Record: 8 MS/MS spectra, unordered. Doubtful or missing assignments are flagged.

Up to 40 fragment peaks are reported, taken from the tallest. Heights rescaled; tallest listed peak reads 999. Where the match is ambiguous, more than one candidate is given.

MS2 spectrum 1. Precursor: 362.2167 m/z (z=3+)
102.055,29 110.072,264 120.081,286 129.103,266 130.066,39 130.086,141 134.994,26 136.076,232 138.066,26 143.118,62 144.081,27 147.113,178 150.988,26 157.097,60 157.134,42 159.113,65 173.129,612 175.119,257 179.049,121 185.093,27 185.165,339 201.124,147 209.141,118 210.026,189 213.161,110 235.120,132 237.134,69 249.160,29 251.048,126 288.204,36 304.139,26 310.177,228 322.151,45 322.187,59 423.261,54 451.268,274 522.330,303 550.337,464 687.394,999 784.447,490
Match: LVSPHVYLR via the M+1 peak 99%
Share of listed intensity explained: 56%
Cleavages seen: 7 of 8
From protein: Uncharacterized protein (Tb08.26N11.110, Q582A8)
Protein positions: 454-462
Protein's organism: Trypanosoma brucei
Peak assignments:
- 110.072: immonium H
- 136.076: immonium Y
- 157.097: internal SP-CO
- 175.119: y1
- 185.093: internal SP
- 185.165: a2
- 209.141: internal HV-CO
- 213.161: b2
- 235.120: internal PH
- 237.134: internal HV
- 288.204: y2
- 304.139: internal SPH-H2O
- 322.151: internal SPH
- 451.268: y3
- 550.337: y4
- 687.394: y5
- 784.447: y6

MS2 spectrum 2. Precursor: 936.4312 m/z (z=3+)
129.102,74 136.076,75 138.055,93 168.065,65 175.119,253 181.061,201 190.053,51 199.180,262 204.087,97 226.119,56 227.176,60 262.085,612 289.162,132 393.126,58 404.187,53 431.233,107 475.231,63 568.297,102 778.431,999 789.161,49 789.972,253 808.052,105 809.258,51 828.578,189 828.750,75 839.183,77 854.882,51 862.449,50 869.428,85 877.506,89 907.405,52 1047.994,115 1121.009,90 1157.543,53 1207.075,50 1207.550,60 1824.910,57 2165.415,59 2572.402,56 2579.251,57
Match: NM[Oxidation]MTAFNNESGVDTSQGQVPLHQQR via the M+2 peak 50%; NM[Oxidation]MTAFNNESGVDTSQGQ[Deamidated]VPLHQQR via the M+1 peak 15%; NM[Oxidation]MTAFNNESGVDTSQ[Deamidated]GQVPLHQQR via the M+1 peak 15%; another sequence or form 20%
Peak assignments (first sequence):
- 175.119: y1
- 262.085: b2
- 393.126: b3
- 431.233: y3
- 568.297: y4
- 778.431: y6
- 877.506: y7
- 1207.075: y22^2

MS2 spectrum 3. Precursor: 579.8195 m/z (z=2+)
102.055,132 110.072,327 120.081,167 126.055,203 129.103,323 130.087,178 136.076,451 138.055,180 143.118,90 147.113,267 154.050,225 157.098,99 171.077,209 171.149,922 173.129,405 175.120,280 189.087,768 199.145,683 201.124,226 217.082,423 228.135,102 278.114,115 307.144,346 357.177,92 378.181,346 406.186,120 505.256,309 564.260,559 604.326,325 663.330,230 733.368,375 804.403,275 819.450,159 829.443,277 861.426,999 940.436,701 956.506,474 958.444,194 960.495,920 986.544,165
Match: VVVGAEVVC[Propionamide]GR 75%; another sequence or form 25%
Peak assignments:
- 102.055: immonium E
- 171.149: a2
- 175.120: y1
- 199.145: b2
- 228.135: internal VGA
- 357.177: internal VGAE
- 406.186: y3
- 505.256: y4
- 604.326: y5
- 733.368: y6
- 804.403: y7
- 861.426: y8
- 960.495: y9

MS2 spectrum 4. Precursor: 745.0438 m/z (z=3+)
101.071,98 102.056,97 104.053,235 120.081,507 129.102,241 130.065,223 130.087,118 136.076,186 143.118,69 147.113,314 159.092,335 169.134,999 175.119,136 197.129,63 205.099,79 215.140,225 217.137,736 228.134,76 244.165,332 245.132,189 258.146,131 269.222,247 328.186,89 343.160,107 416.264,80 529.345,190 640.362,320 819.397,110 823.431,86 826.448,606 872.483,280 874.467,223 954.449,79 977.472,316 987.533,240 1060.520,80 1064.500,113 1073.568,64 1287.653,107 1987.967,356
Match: LMNDLNIMHYLQTINAAEK via the M+1 peak 90%
Share of listed intensity explained: 39%
Cleavages seen: 6 of 18
From protein: Uncharacterized protein (Tb07.30D13.320, Q57TY3)
Protein positions: 110-128
Protein's organism: Trypanosoma brucei
Peak assignments:
- 101.071: immonium Q
- 102.056: immonium E
- 104.053: immonium M
- 129.102: y1-H2O
- 130.087: y1-NH3
- 136.076: immonium Y
- 147.113: y1
- 217.137: a2
- 245.132: b2
- 258.146: y2-H2O
- 343.160: internal NDL
- 823.431: y14^2
- 874.467: y8
- 987.533: y9
- 1064.500: b9-H2O
- 1287.653: y11
- 1987.967: y17

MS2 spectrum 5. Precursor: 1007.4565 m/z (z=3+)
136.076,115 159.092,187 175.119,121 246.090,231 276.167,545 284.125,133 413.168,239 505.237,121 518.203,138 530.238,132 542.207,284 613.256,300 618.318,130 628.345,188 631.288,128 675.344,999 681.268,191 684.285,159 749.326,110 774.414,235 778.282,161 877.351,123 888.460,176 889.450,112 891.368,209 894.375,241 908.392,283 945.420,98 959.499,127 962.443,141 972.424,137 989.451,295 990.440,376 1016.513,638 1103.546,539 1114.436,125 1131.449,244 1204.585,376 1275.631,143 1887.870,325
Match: MNWSSTFNYPGEEEAATSGANVGLNDTR via the M+2 peak 90%
Share of listed intensity explained: 63%
Cleavages seen: 14 of 27
From protein: START domain-containing protein 10 (Tb03.27C5.510, Q57ZK9)
Protein positions: 239-266
Protein's organism: Trypanosoma brucei
Peak assignments:
- 136.076: immonium Y
- 159.092: immonium W
- 175.119: y1
- 246.090: b2
- 276.167: y2
- 284.125: internal PGE
- 413.168: internal PGEE
- 505.237: y4
- 542.207: internal PGEEE
- 618.318: y5
- 675.344: y6
- 774.414: y7
- 888.460: y8
- 959.499: y9
- 1016.513: y10
- 1103.546: y11
- 1114.436: b9-NH3
- 1131.449: b9
- 1204.585: y12
- 1275.631: y13
- 1887.870: y19

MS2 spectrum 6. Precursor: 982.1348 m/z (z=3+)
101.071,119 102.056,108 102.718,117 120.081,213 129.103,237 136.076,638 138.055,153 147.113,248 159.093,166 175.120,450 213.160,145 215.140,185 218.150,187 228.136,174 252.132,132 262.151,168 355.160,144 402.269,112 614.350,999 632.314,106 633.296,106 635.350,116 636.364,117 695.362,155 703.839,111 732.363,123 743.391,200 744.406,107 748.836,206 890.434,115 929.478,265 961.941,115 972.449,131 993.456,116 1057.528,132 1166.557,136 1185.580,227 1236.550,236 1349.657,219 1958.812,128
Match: SSPLHGNAEEDVIM[Oxidation]YVQQWEPDALAK via the M+1 peak 90%
Share of listed intensity explained: 56%
Cleavages seen: 10 of 25
From protein: Phosphatidylinositol 4-phosphate 5-kinase (Tb07.21H15.560, Q57XR1)
Protein positions: 660-685
Protein's organism: Trypanosoma brucei
Peak assignments:
- 101.071: immonium Q
- 102.056: immonium E
- 129.103: y1-H2O
- 136.076: immonium Y
- 147.113: y1
- 159.093: immonium W
- 213.160: internal VI
- 218.150: y2
- 228.136: internal VQ
- 402.269: y4
- 614.350: y6
- 743.391: y7
- 748.836: b14^2
- 929.478: y8
- 1057.528: y9
- 1185.580: y10
- 1236.550: b12

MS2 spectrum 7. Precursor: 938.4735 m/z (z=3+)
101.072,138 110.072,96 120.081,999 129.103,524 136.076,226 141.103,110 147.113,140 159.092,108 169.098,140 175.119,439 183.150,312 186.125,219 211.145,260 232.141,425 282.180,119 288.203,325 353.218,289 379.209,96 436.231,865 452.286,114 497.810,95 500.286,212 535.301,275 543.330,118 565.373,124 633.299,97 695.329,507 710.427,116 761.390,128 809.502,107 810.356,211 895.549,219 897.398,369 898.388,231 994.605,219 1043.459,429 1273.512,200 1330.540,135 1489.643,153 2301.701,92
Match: GKPIFPALAVLAFGTGNDFSN[Deamidated]C[Carbamidomethyl]VGFGR 99%
Share of listed intensity explained: 68%
Cleavages seen: 14 of 26
From protein: Diacylglycerol kinase (Tb08.5H5.570, Q57UI6)
Protein positions: 181-207
Protein's organism: Trypanosoma brucei
Peak assignments:
- 120.081: immonium F
- 169.098: b2-NH3
- 175.119: y1
- 183.150: internal PI-CO
- 186.125: b2
- 211.145: internal PI
- 232.141: y2
- 282.180: internal PAL
- 353.218: internal PALA
- 379.209: y3
- 436.231: y4
- 452.286: internal PALAV
- 497.810: b10^2
- 535.301: y5
- 543.330: b5
- 565.373: internal PALAVL
- 695.329: y6
- 810.356: y7
- 895.549: b9
- 897.398: y8
- 994.605: b10
- 1273.512: y11
- 1330.540: y12

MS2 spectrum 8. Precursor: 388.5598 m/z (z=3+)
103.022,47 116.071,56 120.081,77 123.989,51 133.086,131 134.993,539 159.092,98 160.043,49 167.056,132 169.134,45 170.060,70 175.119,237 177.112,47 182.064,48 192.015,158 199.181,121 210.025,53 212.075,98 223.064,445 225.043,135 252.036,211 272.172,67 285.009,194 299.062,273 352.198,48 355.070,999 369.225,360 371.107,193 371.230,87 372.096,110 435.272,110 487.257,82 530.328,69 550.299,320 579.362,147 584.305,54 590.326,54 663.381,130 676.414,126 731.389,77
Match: EFIPPPLPPR via the M+1 peak 99%
Share of listed intensity explained: 19%
Cleavages seen: 5 of 9
From protein: Flagellum targeting protein kharon1 (Tb10.6k15.1500, Q38A80)
Protein positions: 256-265
Protein's organism: Trypanosoma brucei
Peak assignments:
- 120.081: immonium F
- 175.119: y1
- 272.172: y2
- 352.198: y3-NH3
- 369.225: y3
- 487.257: b4
- 579.362: y5
- 584.305: b5
- 676.414: y6

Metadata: Origin (species): Trypanosoma brucei. The study asks which proteins lie close to the flagellar tip protein CARP3, which is needed for social motility and tsetse fly salivary gland colonization in Trypanosoma brucei. Digestion was done with trypsin. Which instrument? Q Exactive. Fragment m/z values are singly charged equivalents where a charge could be assigned, and as recorded otherwise.